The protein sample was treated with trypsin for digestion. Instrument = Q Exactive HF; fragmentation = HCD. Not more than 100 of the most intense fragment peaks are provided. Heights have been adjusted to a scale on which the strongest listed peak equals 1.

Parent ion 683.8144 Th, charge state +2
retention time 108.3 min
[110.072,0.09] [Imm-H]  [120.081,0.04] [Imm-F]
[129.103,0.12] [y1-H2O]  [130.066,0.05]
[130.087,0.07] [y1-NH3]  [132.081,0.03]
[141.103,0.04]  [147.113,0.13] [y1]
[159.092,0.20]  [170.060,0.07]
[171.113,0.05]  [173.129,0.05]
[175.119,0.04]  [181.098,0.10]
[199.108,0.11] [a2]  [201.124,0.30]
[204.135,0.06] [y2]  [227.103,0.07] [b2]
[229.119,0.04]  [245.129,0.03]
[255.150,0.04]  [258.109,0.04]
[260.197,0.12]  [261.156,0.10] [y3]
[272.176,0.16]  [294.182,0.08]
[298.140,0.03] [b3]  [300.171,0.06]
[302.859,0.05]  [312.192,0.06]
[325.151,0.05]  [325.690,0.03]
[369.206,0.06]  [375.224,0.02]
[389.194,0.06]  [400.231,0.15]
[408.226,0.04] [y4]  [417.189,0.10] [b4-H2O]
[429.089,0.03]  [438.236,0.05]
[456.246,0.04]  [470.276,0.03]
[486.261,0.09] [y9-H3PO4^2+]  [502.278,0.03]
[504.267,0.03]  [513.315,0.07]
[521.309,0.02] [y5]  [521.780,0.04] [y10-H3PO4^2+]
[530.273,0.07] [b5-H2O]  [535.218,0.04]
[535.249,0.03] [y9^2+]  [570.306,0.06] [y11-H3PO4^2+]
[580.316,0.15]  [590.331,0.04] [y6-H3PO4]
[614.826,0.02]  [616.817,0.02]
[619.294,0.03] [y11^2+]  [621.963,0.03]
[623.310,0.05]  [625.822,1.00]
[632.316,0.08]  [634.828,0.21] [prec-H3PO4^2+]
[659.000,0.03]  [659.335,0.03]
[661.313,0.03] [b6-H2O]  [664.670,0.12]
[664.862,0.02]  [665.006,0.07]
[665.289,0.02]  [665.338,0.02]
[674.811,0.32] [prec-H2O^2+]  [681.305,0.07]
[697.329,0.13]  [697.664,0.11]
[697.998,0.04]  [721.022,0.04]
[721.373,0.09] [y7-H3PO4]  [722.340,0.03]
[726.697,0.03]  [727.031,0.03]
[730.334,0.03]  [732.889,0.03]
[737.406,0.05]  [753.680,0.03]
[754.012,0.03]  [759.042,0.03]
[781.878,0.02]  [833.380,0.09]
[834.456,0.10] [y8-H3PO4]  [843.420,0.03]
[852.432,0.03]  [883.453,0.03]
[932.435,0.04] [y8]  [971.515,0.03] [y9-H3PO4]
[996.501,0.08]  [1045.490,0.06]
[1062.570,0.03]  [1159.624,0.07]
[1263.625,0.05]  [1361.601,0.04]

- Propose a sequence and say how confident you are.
  EPAHLMS[+79.9663]LFGGK
Est. probability: 99%

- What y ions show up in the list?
  y1, y2, y3, y4, y5, y8, y9 and y11.

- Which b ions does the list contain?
  b2 and b3.

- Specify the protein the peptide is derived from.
  Gelsolin (GSN, P06396), residues 531 to 542 (other genes whose proteins hold it: 1).